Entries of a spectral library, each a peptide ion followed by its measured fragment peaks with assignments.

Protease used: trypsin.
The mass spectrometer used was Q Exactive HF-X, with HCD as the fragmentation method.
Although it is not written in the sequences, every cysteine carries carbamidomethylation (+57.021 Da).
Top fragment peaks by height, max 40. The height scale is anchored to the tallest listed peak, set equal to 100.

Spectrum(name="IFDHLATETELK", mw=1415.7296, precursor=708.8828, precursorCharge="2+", peaks=[(110.073, 15.6, "immonium H"), (120.083, 15.5, "immonium F"), (129.104, 28.0, "y1-H2O"), (130.088, 16.0, "y1-NH3"), (147.115, 42.2, "y1"), (169.136, 23.9), (175.121, 15.7), (180.104, 30.7), (185.167, 100.0), (197.131, 18.0), (212.106, 54.1), (213.163, 40.0), (233.168, 19.8, "a2"), (260.200, 41.8, "y2"), (288.207, 21.6), (325.191, 18.1), (328.191, 31.5), (417.252, 16.3), (485.259, 15.2, "a4"), (513.254, 23.1, "b4"), (521.290, 28.1, "y9++"), (530.336, 15.1), (578.804, 19.1, "y10++"), (608.350, 18.7), (608.846, 29.0), (626.338, 18.9, "b5"), (652.339, 22.9, "y11++"), (659.383, 15.4), (788.426, 21.5), (791.425, 46.4, "y7"), (903.453, 22.5), (904.501, 32.3), (908.453, 16.1), (963.530, 14.7), (1017.498, 31.9), (1020.557, 17.5), (1088.537, 26.2), (1157.575, 19.3), (1158.553, 36.7), (1203.563, 75.0)])
Reliability: confident, 99%

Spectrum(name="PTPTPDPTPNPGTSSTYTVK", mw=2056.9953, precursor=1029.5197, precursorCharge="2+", peaks=[(114.387, 5.4), (114.443, 6.3), (130.088, 6.1, "y1-NH3"), (147.115, 12.4, "y1"), (171.115, 28.9, "a2"), (181.099, 13.8, "b2-H2O"), (199.110, 70.1, "b2"), (213.090, 6.6, "int(PD)"), (246.184, 8.9, "y2"), (278.154, 9.0, "b3-H2O"), (347.233, 12.4, "y3"), (353.186, 7.4), (379.203, 12.2, "b4-H2O"), (393.181, 7.5), (397.214, 44.2, "b4"), (411.193, 66.3, "int(PTPD)"), (510.297, 5.1, "y4"), (512.243, 6.8), (591.285, 11.1, "b6-H2O"), (609.296, 55.8, "b6"), (626.322, 6.9, "y12++"), (725.374, 16.9, "y14++"), (785.418, 5.8, "y7"), (789.391, 6.1, "b8-H2O"), (807.398, 11.4, "b8"), (822.409, 6.6, "y16-H2O++"), (831.416, 72.6, "y16++"), (881.940, 8.4, "y17++"), (908.454, 5.4), (921.461, 12.2, "y18-H2O++"), (922.452, 5.5), (930.467, 100.0, "y18++"), (980.991, 17.0, "y19++"), (1007.500, 6.8), (1018.492, 11.5, "b10"), (1020.514, 18.8, "precursor-H2O++"), (1040.538, 29.2, "y10"), (1251.636, 39.5, "y12"), (1449.740, 65.8, "y14"), (1661.824, 31.0, "y16")])
Reliability: confident, 99%

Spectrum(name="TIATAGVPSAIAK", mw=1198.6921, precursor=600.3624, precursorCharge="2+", peaks=[(101.073, 2.5), (110.073, 8.7), (120.083, 2.8), (129.104, 5.9, "y1-H2O"), (130.088, 2.3, "y1-NH3"), (136.078, 2.4), (147.115, 5.1, "y1"), (173.094, 3.4, "int(AT)"), (175.121, 15.3), (185.167, 2.9), (187.147, 40.4, "a2"), (201.126, 2.3, "y2-NH3"), (212.106, 2.2), (215.142, 18.9, "b2"), (242.153, 2.8), (246.185, 3.7), (256.133, 2.1, "int(PSA)"), (274.191, 100.0), (284.175, 2.3), (286.180, 5.2, "b3"), (327.134, 5.0), (327.243, 2.6), (341.223, 3.8), (355.240, 2.6), (369.218, 5.0, "b4-H2O"), (389.219, 2.7), (426.202, 4.4), (437.259, 3.6), (440.256, 3.1, "b5-H2O"), (465.253, 2.6), (484.291, 3.1, "y11-H2O++"), (540.283, 2.3), (582.306, 3.5), (583.290, 14.7), (586.364, 21.1, "y6"), (735.462, 6.3), (742.456, 10.4, "y8"), (813.495, 7.4, "y9"), (914.545, 6.5, "y10"), (985.581, 14.2, "y11")])
Reliability: confident, 99%

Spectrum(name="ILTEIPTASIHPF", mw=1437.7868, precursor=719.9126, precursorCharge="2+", peaks=[(131.083, 20.2), (136.078, 11.8), (143.120, 10.0), (147.115, 11.4), (159.079, 44.0), (171.115, 10.1), (199.183, 32.8, "a2"), (201.126, 11.8), (215.142, 12.4), (227.178, 35.6, "b2"), (231.101, 28.2), (258.148, 20.0), (261.127, 10.6), (263.142, 14.7, "y2"), (278.156, 17.1), (300.158, 14.5), (328.227, 12.0, "b3"), (344.186, 31.1, "int(LTE)"), (355.166, 9.8), (369.182, 15.2), (373.177, 31.2), (392.168, 11.9), (400.202, 17.5, "y3"), (429.278, 10.8, "a4"), (435.235, 10.3, "y8++"), (439.260, 26.8, "b4-H2O"), (441.231, 9.8), (457.271, 36.3, "b4"), (538.276, 100.0), (579.332, 13.4), (607.328, 47.5, "int(PTASIH)"), (669.319, 26.5), (770.366, 40.3), (869.463, 84.7, "y8"), (883.452, 51.3), (954.491, 59.7), (971.494, 12.1), (1067.578, 14.2), (1182.603, 30.5), (1212.644, 12.2, "y11")])
Reliability: confident, 99%

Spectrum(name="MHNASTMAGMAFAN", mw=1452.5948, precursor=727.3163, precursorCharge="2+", peaks=[(104.055, 33.1, "immonium M"), (110.073, 71.6, "immonium H"), (120.083, 74.2, "immonium F"), (129.104, 18.8), (133.063, 37.5, "y1"), (147.115, 15.9), (187.074, 18.2, "y2-NH3"), (191.120, 14.0, "int(AF-CO)"), (204.101, 37.9, "y2"), (219.116, 21.1, "int(AF)"), (239.117, 19.2), (260.201, 10.9), (269.110, 9.0, "b2"), (272.179, 8.5), (322.155, 14.1), (331.238, 13.7), (340.166, 25.0), (351.174, 10.5, "y3"), (423.205, 28.2), (441.215, 34.8), (451.192, 16.0, "b9++"), (501.347, 9.6), (516.714, 12.6, "b10++"), (536.290, 35.0), (554.301, 17.8), (599.339, 11.8), (616.861, 23.4), (625.867, 29.5), (682.387, 11.8), (682.876, 11.1), (687.453, 10.7), (717.909, 21.3), (844.355, 9.5, "b8"), (899.531, 100.0), (901.375, 41.7, "b9"), (1012.619, 21.9), (1032.416, 18.6, "b10"), (1060.609, 27.4), (1103.457, 39.5, "b11"), (1113.666, 25.4)])
Reliability: confident, 99%

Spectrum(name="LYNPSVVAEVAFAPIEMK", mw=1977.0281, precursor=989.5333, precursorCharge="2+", peaks=[(120.082, 14.7, "immonium F"), (136.077, 19.3, "immonium Y"), (147.114, 10.8, "y1"), (212.106, 11.3, "int(NP)"), (249.163, 40.5, "a2"), (266.153, 15.7, "int(PSV-H2O)"), (277.158, 44.5, "b2"), (278.117, 16.7, "int(YN)"), (278.158, 14.2, "y2"), (281.129, 13.2), (284.165, 19.0, "int(PSV)"), (300.953, 10.4), (340.192, 13.3, "int(PIE)"), (375.209, 10.3), (380.197, 15.1), (383.236, 17.3, "int(PSVV)"), (391.203, 32.8, "b3"), (407.203, 11.8, "y3"), (571.394, 9.3), (583.314, 12.9, "int(PSVVAE)"), (598.343, 23.2), (599.339, 12.4), (617.340, 100.0, "y5"), (639.322, 10.1), (656.353, 10.5, "b6-H2O"), (657.340, 10.4), (687.336, 13.1), (688.379, 52.4, "y6"), (794.434, 15.1, "y15++"), (835.449, 36.0, "y7"), (906.487, 47.3, "y8"), (1005.556, 29.4, "y9"), (1060.501, 26.2), (1134.600, 31.1, "y10"), (1205.639, 71.9, "y11"), (1304.707, 72.0, "y12"), (1403.782, 11.4, "y13"), (1490.805, 12.6, "y14"), (1587.869, 33.6, "y15"), (1588.852, 16.0)])
Reliability: confident, 99%